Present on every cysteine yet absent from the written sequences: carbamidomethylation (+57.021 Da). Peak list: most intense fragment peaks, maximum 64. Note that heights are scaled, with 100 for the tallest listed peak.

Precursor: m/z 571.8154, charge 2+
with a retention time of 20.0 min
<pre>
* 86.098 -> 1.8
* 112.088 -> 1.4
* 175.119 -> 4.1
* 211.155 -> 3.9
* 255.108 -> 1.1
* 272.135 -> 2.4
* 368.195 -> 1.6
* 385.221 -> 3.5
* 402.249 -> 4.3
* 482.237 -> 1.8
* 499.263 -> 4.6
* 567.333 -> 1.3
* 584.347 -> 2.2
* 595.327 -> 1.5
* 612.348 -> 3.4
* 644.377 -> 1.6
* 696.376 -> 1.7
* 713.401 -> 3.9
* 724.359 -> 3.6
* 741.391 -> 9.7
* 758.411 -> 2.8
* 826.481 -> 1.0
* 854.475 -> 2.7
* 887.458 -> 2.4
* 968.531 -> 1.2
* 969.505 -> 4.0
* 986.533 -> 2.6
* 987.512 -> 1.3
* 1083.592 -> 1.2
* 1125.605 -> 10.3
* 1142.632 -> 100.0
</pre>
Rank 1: RVENLEINR - 99%
Error: -3.6 ppm | Share of listed intensity explained: 88% | Cleavages seen: 8 of 8 | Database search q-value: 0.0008 | Residues the ladder does not order: none
Ions assigned: 86.098 (imm(L/I)), 112.088 (imm(R-NH3)), 175.119 (y1), 272.135 (y2-NH3), 368.195 (b3-NH3), 385.221 (b3), 402.249 (y3), 482.237 (b4-NH3), 499.263 (b4), 595.327 (b5-NH3), 612.348 (b5), 644.377 (y5), 713.401 (a6), 724.359 (b6-NH3), 741.391 (b6), 758.411 (y6), 826.481 (a7), 854.475 (b7), 887.458 (y7), 968.531 (b8), 969.505 (y8-NH3), 986.533 (y8), 1142.632 (parent)

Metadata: The sample is from Schistosoma haematobium. The sample: run type: fraction series; strain: Egyptian strain; extract: OFFGEL fraction, trypsin digest; fraction: 11. Proteolytic enzyme: trypsin. Tandem mass spectra were obtained on TripleTOF 5600.